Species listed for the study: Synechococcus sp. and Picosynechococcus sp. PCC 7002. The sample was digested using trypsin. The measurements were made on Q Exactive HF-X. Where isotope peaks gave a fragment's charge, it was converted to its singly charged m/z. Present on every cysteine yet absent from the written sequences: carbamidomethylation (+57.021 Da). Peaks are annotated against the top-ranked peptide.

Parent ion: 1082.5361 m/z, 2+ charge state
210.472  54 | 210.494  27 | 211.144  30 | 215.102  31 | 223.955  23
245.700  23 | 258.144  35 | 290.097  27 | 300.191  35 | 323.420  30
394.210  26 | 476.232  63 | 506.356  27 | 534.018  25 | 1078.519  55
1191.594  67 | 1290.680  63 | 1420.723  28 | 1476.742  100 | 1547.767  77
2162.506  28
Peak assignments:
- y_4, 476.232
- y_9, 1078.519
- y_10 +L, 1191.594
- y_11 +V, 1290.680
- y_13 +GE, 1476.742
- y_14 +A, 1547.767
- b_2 +DV, 215.102
- y_2-H2O, 258.144
- internal SSD, 290.097
Proposed peptide: DVSSDLAGEVLFDNLIAEEK [90%]
Modifications: none
Formula: C94H150N22O36
Error: -0.3 ppm
Cleavages seen: 7 of 19
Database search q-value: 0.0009
Protein match: DNA-directed RNA polymerase subunit beta' (rpoC2, B1XHW1)
Protein positions: 444-463